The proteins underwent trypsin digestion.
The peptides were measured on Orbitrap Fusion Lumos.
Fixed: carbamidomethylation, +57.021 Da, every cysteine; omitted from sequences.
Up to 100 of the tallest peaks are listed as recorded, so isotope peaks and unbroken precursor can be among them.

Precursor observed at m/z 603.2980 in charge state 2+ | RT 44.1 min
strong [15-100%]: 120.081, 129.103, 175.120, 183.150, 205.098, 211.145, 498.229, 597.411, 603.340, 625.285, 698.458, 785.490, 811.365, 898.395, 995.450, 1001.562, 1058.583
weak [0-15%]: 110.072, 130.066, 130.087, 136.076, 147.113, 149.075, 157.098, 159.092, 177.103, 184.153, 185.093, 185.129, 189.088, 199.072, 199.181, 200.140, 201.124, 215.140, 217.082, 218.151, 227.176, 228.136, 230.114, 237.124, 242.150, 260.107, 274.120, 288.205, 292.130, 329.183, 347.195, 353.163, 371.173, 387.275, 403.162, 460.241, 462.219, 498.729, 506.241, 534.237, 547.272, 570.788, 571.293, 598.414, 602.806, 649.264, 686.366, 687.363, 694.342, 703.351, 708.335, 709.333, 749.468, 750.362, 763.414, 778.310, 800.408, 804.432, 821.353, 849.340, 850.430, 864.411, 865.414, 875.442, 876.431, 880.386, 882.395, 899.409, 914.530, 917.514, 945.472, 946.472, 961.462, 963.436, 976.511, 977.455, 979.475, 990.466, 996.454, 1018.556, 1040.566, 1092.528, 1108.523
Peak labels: 147.113 [y1] | 218.151 [y2] | 347.195 [y3] | 462.219 [y4] | 625.285 [y5] | 811.365 [y6] | 898.395 [y7] | 995.450 [y8] | 498.229 [y8(2+)] | 211.145 [b2] | 129.103 [y1-18] | 130.087 [y1-17] | 200.140 [y2-18] | 201.124 [y2-17] | 329.183 [y3-18] | 880.386 [y7-18] | 183.150 [a2] | 157.098 [internal PS-28] | 185.093 [internal PS] | 274.120 [internal SW] | 353.163 [internal PSW-18] | 371.173 [internal PSW] | 534.237 [internal PSWY] | 649.264 [internal PSWYD] | 778.310 [internal PSWYDE] | 136.076 [imm Y] | 159.092 [imm W] | 184.153 [a2 isotope] | 498.729 [y8(2+) isotope] | 996.454 [y8 isotope]
Possible identities:
#1 PLPSWYDEAK, 99%
Formula: C57H80N12O17; Calculated mass: 1204.5764 Da; Share of listed intensity explained: 48%; Cleavages seen: 8 of 9; Measured neutral mass: 1204.581 Da; Order not shown by the fragments: P1-L2